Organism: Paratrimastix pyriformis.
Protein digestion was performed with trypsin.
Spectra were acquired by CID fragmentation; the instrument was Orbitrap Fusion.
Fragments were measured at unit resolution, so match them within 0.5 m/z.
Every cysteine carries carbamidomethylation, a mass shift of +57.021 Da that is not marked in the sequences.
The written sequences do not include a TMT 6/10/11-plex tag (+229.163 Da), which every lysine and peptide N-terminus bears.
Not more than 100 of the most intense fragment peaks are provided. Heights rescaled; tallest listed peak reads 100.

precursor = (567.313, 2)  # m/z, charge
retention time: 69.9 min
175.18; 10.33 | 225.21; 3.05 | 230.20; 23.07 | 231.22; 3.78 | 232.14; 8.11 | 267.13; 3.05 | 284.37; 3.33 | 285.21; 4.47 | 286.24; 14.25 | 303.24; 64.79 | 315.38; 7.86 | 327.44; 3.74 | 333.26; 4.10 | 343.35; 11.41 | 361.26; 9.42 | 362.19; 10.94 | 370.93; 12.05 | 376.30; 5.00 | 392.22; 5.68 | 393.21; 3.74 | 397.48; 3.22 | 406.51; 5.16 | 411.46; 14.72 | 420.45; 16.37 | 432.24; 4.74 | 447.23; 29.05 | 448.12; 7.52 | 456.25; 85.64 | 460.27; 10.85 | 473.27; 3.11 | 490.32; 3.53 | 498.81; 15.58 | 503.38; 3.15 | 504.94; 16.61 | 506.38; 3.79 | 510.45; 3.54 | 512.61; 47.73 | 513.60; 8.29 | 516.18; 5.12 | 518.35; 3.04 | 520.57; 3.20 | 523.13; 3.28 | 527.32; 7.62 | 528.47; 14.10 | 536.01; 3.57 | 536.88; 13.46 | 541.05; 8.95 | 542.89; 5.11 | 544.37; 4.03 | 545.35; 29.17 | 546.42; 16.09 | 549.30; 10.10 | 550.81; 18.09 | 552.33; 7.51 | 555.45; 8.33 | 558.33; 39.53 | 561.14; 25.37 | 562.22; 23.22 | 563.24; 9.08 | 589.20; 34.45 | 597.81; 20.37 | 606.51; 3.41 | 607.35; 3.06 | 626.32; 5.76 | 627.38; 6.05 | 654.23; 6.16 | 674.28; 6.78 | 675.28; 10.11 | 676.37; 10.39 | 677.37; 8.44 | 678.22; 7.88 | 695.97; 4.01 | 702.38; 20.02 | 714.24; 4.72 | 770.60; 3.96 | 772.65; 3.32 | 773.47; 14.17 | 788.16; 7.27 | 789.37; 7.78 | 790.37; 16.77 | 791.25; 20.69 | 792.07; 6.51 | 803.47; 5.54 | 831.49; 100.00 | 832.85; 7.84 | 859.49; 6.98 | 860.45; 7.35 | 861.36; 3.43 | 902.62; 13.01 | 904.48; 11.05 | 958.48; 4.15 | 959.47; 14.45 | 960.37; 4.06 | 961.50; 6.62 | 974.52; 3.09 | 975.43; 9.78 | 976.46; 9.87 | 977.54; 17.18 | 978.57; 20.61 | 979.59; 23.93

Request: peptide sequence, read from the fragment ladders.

Neutral mass 1132.611 Da (precursor m/z 567.313, 2+).

y series from the C-terminal end, starting value H2O + H+ (19.018):
y1 175.18: +156.16 = R
y2 303.24: +128.06 = Q
y4 545.35: +242.11 = a gap that may be E + L/I, or N + Q (this step gives no order)
y5 674.28: +128.93 = E
y6 773.47: +99.19 = V
From the last y ion to the intact peptide (MH+): 360.15 = M with the terminal +229.16

We read the b series from the N-terminus, starting from a proton (1.007):
b1 361.26: +360.25 = M with the terminal +229.16
b2 460.27: +99.01 = V
b3 589.20: +128.93 = E
b4 702.38: +113.18 = L/I
b5 831.49: +129.11 = E
b6 959.47: +127.98 = Q
Taking water and the last b ion from MH+ leaves 156.14 = R

Assigned peptide MVELEQR, theoretical mass 1132.611 Da. These steps cannot tell L from I.

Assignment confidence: confident, 99%
Annotated peaks:
b5	831.49
y2	303.24
precursor-H2O++	558.33
b3	589.20
y4	545.35
b4	702.38
b6	959.47
y6	773.47
b2	460.27
y1	175.18
b1	361.26
y4-H2O	527.32
y5	674.28
a5	803.47
y2-H2O	285.21
a1	333.26
b6 isotope	960.37